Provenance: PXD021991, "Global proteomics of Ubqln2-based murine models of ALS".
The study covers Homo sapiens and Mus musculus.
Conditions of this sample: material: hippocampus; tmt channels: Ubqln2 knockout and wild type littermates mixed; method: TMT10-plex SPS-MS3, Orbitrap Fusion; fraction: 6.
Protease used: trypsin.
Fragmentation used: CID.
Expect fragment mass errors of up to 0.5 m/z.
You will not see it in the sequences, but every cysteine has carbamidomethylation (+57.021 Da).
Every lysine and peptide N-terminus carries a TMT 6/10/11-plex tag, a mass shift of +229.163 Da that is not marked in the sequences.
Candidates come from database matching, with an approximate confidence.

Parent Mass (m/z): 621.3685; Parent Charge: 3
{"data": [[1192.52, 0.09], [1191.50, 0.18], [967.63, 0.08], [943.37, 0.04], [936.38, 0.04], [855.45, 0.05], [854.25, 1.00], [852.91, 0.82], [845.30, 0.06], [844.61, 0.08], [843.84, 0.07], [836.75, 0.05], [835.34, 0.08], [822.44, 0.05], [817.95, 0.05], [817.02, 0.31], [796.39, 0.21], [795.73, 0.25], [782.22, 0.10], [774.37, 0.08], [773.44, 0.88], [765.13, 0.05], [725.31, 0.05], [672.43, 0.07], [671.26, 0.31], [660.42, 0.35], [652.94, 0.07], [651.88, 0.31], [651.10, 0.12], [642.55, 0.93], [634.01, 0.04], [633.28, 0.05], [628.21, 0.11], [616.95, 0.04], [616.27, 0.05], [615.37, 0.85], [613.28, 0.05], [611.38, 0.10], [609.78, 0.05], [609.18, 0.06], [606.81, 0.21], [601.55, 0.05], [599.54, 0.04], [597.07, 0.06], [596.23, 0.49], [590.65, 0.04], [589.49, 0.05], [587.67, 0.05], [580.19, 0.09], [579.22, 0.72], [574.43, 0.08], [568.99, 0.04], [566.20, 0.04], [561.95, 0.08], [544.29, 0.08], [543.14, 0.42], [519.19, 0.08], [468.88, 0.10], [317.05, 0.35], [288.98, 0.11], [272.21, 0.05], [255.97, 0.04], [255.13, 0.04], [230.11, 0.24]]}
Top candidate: SPEQPGTKPPLPR
Reliability: 0.99
PTMs: only the fixed ones; Monoisotopic mass: 1861.0827 Da; Intensity explained: 56%; Bond coverage: 8 of 12; Measured neutral mass: 1861.084 Da
Labelled peaks: 288.98 (a1) | 317.05 (b1) | 468.88 (y6^2+) | 519.19 (y7^2+) | 543.14 (b3) | 544.29 (b3 M+1) | 579.22 (y5) | 580.19 (y5 M+1) | 596.23 (y9^2+) | 615.37 (precursor-18^3+) | 633.28 (b8-18^2+) | 642.55 (b8^2+) | 660.42 (y10^2+) | 671.26 (b4) | 672.43 (b4 M+1) | 773.44 (y12^2+) | 795.73 (b11^2+) | 835.34 (b12-18^2+) | 844.61 (b12^2+) | 936.38 (y6) | 1191.50 (y9) | 1192.52 (y9 M+1)